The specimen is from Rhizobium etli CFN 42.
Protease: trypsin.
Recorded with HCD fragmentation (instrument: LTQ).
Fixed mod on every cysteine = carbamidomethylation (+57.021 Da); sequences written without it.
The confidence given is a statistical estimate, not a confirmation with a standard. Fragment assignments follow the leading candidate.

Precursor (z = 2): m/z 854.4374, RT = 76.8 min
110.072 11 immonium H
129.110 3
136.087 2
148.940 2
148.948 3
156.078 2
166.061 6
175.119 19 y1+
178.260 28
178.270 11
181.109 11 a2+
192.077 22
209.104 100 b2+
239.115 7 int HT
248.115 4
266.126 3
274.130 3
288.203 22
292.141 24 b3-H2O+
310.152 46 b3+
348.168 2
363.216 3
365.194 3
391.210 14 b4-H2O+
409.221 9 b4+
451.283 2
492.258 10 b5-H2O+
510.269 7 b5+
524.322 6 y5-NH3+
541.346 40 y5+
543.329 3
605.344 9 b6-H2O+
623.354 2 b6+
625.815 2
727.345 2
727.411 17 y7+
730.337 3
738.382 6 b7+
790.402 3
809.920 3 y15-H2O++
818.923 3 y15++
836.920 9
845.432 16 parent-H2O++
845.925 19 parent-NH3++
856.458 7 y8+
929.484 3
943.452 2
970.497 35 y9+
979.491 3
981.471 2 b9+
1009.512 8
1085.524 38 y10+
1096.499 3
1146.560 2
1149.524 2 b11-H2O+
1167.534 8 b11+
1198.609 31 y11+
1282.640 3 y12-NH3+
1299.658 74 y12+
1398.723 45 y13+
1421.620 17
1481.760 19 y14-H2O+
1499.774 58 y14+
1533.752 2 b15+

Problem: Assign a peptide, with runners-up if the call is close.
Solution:
1. AHTVTLDNEGEPGLVR - 0.99

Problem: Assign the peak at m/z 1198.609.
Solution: The ion at m/z 1198.609 is y11+, corresponding to the last 11 residues (LDNEGEPGLVR), charge 1+.

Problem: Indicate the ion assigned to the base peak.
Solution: What appears at m/z 209.104 is b2+, namely the first 2 residues (AH), charge 1+.